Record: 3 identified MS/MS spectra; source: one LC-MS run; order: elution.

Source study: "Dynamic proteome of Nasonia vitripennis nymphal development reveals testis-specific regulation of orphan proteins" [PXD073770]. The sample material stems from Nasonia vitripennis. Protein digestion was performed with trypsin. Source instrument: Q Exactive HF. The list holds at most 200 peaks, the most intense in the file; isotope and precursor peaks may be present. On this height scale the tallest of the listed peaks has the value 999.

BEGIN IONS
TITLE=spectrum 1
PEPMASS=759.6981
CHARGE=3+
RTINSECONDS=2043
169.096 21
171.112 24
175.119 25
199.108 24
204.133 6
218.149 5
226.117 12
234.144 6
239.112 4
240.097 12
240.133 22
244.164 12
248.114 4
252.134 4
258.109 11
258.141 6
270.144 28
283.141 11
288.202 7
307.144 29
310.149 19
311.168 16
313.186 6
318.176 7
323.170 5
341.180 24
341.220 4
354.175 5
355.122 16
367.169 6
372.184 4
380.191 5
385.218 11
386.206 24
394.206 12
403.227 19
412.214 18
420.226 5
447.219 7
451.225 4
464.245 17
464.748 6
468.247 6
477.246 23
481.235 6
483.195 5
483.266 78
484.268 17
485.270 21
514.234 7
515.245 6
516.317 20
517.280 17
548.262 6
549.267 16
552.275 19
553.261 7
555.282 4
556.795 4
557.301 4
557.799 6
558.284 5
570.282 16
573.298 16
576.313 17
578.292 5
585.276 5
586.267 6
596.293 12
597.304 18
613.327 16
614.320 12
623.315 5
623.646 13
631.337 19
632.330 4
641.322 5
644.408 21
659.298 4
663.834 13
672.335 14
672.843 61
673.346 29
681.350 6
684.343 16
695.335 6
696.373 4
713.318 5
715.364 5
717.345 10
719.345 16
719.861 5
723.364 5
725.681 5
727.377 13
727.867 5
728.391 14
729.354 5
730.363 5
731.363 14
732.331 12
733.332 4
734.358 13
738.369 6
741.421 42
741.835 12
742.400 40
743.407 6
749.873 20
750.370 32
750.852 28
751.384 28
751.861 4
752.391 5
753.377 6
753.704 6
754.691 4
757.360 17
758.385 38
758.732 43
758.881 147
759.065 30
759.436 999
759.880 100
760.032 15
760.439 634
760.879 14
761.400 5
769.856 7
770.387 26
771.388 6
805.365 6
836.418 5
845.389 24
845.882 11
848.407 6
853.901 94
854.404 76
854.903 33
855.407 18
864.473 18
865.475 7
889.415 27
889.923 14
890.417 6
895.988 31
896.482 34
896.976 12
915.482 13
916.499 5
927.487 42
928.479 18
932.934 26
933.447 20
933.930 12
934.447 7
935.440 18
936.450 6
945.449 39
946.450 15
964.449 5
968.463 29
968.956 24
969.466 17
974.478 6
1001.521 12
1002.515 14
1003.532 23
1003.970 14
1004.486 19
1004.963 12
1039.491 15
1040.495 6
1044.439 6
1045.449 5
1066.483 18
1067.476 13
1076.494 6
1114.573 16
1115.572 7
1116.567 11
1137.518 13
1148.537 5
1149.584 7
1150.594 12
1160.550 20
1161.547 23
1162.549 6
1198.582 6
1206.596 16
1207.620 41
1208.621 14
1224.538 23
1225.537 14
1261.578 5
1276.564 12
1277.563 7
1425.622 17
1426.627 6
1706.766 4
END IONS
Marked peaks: 175.119 (y(1) +R) | 483.266 (y(4) +PPN) | 597.304 (y(5) +N) | 734.358 (y(6) +H) | 848.407 (y(7) +N) | 935.440 (y(8) +S) | 1066.483 (y(9) +M) | 1137.518 (y(10) +A) | 1224.538 (y(11) +S) | 1425.622 (y(13) +SN) | 713.318 (y(13)²⁺) | 769.856 (y(14)²⁺ +L) | 805.365 (y(15)²⁺ +A) | 853.901 (y(16)²⁺ +P) | 889.415 (y(17)²⁺ +A) | 932.934 (y(18)²⁺ +S) | 968.463 (y(19)²⁺ +A) | 1003.970 (y(20)²⁺ +A) | 1039.491 (y(21)²⁺ +A) | 725.681 (y(22)³⁺ +P) | 199.108 (b(2) +TP) | 270.144 (b(3) +A) | 341.180 (b(4) +A) | 412.214 (b(5) +A) | 570.282 (b(7) +SA) | 738.369 (b(9) +PA) | 717.345 (y(6)-NH3) | 845.389 (y(16)-NH3²⁺) | 252.134 (b(3)-H2O) | 323.170 (b(4)-H2O) | 394.206 (b(5)-H2O) | 481.235 (b(6)-H2O) | 552.275 (b(7)-H2O) | 171.112 (a(2)) | 313.186 (a(4)) | 240.133 (internal-PAA) | 311.168 (internal-PAAA) | 484.268 (y(4) isotope) | 854.404 (y(16)²⁺ isotope) | 854.903 (y(16)²⁺ 2nd isotope) | 855.407 (y(16)²⁺ 3rd isotope) | 889.923 (y(17)²⁺ isotope) | 890.417 (y(17)²⁺ 2nd isotope) | 936.450 (y(8) isotope) | 968.956 (y(19)²⁺ isotope) | 969.466 (y(19)²⁺ 2nd isotope) | 1225.537 (y(11) isotope) | 1426.627 (y(13) isotope)
Putative IDs:
1. TPAAASAPALSNSAMSNHNPPNR as its M+1 isotope 99%
Modifications: none | Molecular formula: C93H150N32O33S | Theoretical neutral mass: 2275.0764 Da | Bond coverage: 19 of 22 | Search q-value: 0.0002

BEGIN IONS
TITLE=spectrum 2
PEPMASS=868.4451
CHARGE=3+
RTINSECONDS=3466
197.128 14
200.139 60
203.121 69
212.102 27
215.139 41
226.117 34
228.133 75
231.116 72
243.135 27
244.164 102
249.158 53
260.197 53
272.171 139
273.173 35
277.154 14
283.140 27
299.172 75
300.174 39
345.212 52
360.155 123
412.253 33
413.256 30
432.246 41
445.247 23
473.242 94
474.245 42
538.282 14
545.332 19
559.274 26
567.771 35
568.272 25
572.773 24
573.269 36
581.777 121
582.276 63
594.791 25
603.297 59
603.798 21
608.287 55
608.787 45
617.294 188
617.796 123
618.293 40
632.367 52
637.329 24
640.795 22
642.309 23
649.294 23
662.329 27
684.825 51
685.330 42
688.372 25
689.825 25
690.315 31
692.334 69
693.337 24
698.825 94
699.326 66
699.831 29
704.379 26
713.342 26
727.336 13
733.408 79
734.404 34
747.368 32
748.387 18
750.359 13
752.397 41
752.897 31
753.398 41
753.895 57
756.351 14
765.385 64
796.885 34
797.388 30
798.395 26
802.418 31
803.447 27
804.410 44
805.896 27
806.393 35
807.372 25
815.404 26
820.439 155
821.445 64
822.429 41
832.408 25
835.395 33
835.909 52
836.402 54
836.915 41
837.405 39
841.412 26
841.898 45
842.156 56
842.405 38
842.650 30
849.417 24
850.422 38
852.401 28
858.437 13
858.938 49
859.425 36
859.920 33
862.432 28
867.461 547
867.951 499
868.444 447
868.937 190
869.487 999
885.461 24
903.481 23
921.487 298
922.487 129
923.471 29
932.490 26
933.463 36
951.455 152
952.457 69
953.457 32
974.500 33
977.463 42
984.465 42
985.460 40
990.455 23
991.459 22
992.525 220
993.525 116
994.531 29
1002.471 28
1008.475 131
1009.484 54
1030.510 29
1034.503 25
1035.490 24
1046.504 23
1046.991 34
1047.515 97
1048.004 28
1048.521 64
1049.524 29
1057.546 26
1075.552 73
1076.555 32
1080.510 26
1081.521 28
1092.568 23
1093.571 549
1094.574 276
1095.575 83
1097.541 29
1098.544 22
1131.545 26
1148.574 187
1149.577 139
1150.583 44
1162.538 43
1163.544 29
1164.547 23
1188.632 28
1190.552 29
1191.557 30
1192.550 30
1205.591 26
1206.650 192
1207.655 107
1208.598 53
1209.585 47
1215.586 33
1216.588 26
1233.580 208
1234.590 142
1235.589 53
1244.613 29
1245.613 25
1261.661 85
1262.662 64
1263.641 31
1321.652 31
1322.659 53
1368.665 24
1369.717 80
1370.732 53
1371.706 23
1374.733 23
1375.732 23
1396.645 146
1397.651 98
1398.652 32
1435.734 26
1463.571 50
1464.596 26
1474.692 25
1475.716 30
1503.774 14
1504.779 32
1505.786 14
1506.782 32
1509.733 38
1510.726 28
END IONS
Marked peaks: 244.164 (y(2) +PK) | 345.212 (y(3) +T) | 432.246 (y(4) +S) | 545.332 (y(5) +L) | 632.367 (y(6) +S) | 733.408 (y(7) +T) | 820.439 (y(8) +S) | 921.487 (y(9) +T) | 992.525 (y(10) +A) | 1093.571 (y(11) +T) | 1206.650 (y(12) +I) | 1369.717 (y(13) +Y) | 637.329 (b(6)) | 765.385 (b(7) +Q) | 951.455 (b(9) +GE) | 1008.475 (b(10) +G) | 1162.538 (b(12) +PG) | 581.777 (b(12)²⁺) | 1233.580 (b(13) +A) | 617.294 (b(13)²⁺) | 1396.645 (b(14) +Y) | 698.825 (b(14)²⁺) | 1509.733 (b(15) +I) | 805.896 (b(16)²⁺ +T) | 841.412 (b(17)²⁺ +A) | 802.418 (y(8)-H2O) | 903.481 (y(9)-H2O) | 974.500 (y(10)-H2O) | 1075.552 (y(11)-H2O) | 538.282 (y(11)-H2O²⁺) | 1188.632 (y(12)-H2O) | 747.368 (b(7)-H2O) | 990.455 (b(10)-H2O) | 572.773 (b(12)-H2O²⁺) | 573.269 (b(12)-NH3²⁺) | 1215.586 (b(13)-H2O) | 608.287 (b(13)-H2O²⁺) | 689.825 (b(14)-H2O²⁺) | 690.315 (b(14)-NH3²⁺) | 796.885 (b(16)-H2O²⁺) | 832.408 (b(17)-H2O²⁺) | 977.463 (b(20)-NH3²⁺) | 1205.591 (a(13)) | 862.432 (p-NH3³⁺) | 197.128 (internal-IT-H2O) | 212.102 (internal-GPG) | 215.139 (internal-IT) | 226.117 (internal-PGA) | 243.135 (internal-IE) | 249.158 (internal-YI-CO) | 277.154 (internal-YI) | 283.140 (internal-GPGA) | 582.276 (b(12)²⁺ isotope) | 608.787 (b(13)-H2O²⁺ isotope) | 617.796 (b(13)²⁺ isotope) | 618.293 (b(13)²⁺ 2nd isotope) | 699.326 (b(14)²⁺ isotope) | 699.831 (b(14)²⁺ 2nd isotope) | 797.388 (b(16)-H2O²⁺ isotope) | 806.393 (b(16)²⁺ isotope) | 821.445 (y(8) isotope) | 922.487 (y(9) isotope) | 952.457 (b(9) isotope) | 953.457 (b(9) 2nd isotope) | 991.459 (b(10)-H2O isotope) | 993.525 (y(10) isotope) | 994.531 (y(10) 2nd isotope) | 1009.484 (b(10) isotope) | 1076.555 (y(11)-H2O isotope) | 1094.574 (y(11) isotope) | 1095.575 (y(11) 2nd isotope) | 1163.544 (b(12) isotope) | 1164.547 (b(12) 2nd isotope) | 1207.655 (y(12) isotope) | 1216.588 (b(13)-H2O isotope) | 1234.590 (b(13) isotope) | 1235.589 (b(13) 2nd isotope) | 1370.732 (y(13) isotope) | 1397.651 (b(14) isotope) | 1398.652 (b(14) 2nd isotope) | 1510.726 (b(15) isotope)
Putative IDs:
1. VGIEHTQGEGPGAYITATSTSLSTPK as its M+1 isotope 99%
Modifications: none | Molecular formula: C112H180N30O41 | Theoretical neutral mass: 2601.2922 Da | Bond coverage: 17 of 25 | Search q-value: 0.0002

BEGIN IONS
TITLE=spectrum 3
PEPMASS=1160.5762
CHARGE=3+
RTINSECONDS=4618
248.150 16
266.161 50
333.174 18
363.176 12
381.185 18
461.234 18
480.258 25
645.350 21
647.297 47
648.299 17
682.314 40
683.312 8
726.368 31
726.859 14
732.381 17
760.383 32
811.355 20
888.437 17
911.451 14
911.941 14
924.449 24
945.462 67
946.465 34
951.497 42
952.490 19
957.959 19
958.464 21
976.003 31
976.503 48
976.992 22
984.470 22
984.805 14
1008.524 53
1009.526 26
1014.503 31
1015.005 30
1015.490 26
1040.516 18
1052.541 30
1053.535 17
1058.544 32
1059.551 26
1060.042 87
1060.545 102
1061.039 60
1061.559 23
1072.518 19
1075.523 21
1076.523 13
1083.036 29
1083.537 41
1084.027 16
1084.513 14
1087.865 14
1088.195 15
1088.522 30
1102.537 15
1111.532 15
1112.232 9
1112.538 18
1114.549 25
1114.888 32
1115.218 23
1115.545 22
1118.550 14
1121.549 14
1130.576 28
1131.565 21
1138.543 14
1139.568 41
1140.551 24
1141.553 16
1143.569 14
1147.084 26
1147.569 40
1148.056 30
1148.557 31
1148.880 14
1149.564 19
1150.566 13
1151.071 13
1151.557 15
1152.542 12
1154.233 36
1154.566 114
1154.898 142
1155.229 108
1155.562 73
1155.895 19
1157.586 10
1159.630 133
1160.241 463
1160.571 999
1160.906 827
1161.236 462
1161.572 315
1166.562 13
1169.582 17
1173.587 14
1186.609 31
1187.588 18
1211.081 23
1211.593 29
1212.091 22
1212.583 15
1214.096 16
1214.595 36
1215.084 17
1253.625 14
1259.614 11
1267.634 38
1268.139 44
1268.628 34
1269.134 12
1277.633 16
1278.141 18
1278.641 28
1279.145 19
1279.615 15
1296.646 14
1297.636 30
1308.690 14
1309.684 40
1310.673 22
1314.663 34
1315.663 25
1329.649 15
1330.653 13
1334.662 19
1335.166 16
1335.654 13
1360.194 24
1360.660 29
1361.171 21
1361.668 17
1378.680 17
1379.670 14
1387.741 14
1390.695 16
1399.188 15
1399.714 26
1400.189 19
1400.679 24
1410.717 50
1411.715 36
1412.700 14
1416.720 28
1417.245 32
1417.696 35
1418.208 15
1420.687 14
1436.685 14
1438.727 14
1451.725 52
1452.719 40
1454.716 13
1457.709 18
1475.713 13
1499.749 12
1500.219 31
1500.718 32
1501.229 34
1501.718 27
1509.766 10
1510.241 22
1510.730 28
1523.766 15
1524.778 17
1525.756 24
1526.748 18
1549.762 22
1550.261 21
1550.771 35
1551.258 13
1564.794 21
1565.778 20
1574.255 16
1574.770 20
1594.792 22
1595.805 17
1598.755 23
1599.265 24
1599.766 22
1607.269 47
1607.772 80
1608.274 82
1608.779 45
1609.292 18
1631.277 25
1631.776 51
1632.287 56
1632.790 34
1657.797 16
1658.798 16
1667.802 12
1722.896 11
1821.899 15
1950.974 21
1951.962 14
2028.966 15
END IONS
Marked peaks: 333.174 (y(3) +DAK) | 461.234 (y(4) +Q) | 647.297 (y(6) +GE) | 760.383 (y(7) +L) | 888.437 (y(8) +Q) | 945.462 (y(9) +G) | 1058.544 (y(10) +L) | 1186.609 (y(11) +Q) | 1314.663 (y(12) +Q) | 1451.725 (y(13) +H) | 726.368 (y(13)²⁺) | 1564.794 (y(14) +L) | 1821.899 (y(16) +EQ) | 911.451 (y(16)²⁺) | 1075.523 (y(20)²⁺) | 1214.096 (y(22)²⁺ +NY) | 1334.662 (y(24)²⁺ +LK) | 1399.188 (y(25)²⁺ +E) | 1500.219 (y(27)²⁺ +SD) | 1549.762 (y(28)²⁺ +V) | 1607.269 (y(29)²⁺ +D) | 1114.549 (y(30)³⁺ +K) | 266.161 (b(2) +HK) | 381.185 (b(3) +D) | 480.258 (b(4) +V) | 682.314 (b(6) +SD) | 811.355 (b(7) +E) | 924.449 (b(8) +L) | 1052.541 (b(9) +K) | 1166.562 (b(10) +N) | 1329.649 (b(11) +Y) | 1657.797 (b(15)) | 957.959 (b(17)²⁺ +EQ) | 1014.503 (b(18)²⁺ +L) | 1083.036 (b(19)²⁺ +H) | 1147.084 (b(20)²⁺ +Q) | 1211.081 (b(21)²⁺ +Q) | 1267.634 (b(22)²⁺ +L) | 1360.194 (b(24)²⁺ +GQ) | 1416.720 (b(25)²⁺ +L) | 1509.766 (b(27)²⁺ +GE) | 1631.277 (b(29)²⁺ +QD) | 1040.516 (y(10)-H2O) | 1169.582 (y(11)-NH3) | 1296.646 (y(12)-H2O) | 1297.636 (y(12)-NH3) | 1148.056 (y(21)-H2O²⁺) | 1390.695 (y(25)-NH3²⁺) | 1598.755 (y(29)-NH3²⁺) | 248.150 (b(2)-H2O) | 363.176 (b(3)-H2O) | 1138.543 (b(20)-NH3²⁺) | 1436.685 (b(26)-NH3²⁺) | 1154.233 (p-H2O³⁺) | 1154.566 (p-NH3³⁺) | 1160.241 (p³⁺) | 648.299 (y(6) isotope) | 683.312 (b(6) isotope) | 946.465 (y(9) isotope) | 958.464 (b(17)²⁺ isotope) | 1015.005 (b(18)²⁺ isotope) | 1053.535 (b(9) isotope) | 1059.551 (y(10) isotope) | 1083.537 (b(19)²⁺ isotope) | 1114.888 (y(30)³⁺ isotope) | 1115.218 (y(30)³⁺ 2nd isotope) | 1115.545 (y(30)³⁺ 3rd isotope) | 1148.557 (y(21)-H2O²⁺ isotope) | 1154.898 (p-NH3³⁺ isotope) | 1155.229 (p-NH3³⁺ 2nd isotope) | 1155.562 (p-NH3³⁺ 3rd isotope) | 1160.571 (p³⁺ isotope) | 1160.906 (p³⁺ 2nd isotope) | 1161.236 (p³⁺ 3rd isotope) | 1211.593 (b(21)²⁺ isotope) | 1212.091 (b(21)²⁺ 2nd isotope) | 1212.583 (b(21)²⁺ 3rd isotope) | 1214.595 (y(22)²⁺ isotope) | 1268.139 (b(22)²⁺ isotope) | 1315.663 (y(12) isotope) | 1330.653 (b(11) isotope) | 1335.166 (y(24)²⁺ isotope) | 1452.719 (y(13) isotope) | 1500.718 (y(27)²⁺ isotope) | 1501.229 (y(27)²⁺ 2nd isotope) | 1550.261 (y(28)²⁺ isotope) | 1550.771 (y(28)²⁺ 2nd isotope) | 1599.265 (y(29)-NH3²⁺ isotope) | 1599.766 (y(29)-NH3²⁺ 2nd isotope) | 1607.772 (y(29)²⁺ isotope) | 1608.274 (y(29)²⁺ 2nd isotope) | 1608.779 (y(29)²⁺ 3rd isotope) | 1631.776 (b(29)²⁺ isotope) | 1632.287 (b(29)²⁺ 2nd isotope) | 1632.790 (b(29)²⁺ 3rd isotope) | 1658.798 (b(15) isotope)
Putative IDs:
1. HKDVSDELKNYASAVEQLHQQLGQLGEQDAK as its M+1 isotope 99%
Modifications: none | Molecular formula: C148H236N44O53 | Theoretical neutral mass: 3477.7124 Da | Bond coverage: 23 of 30 | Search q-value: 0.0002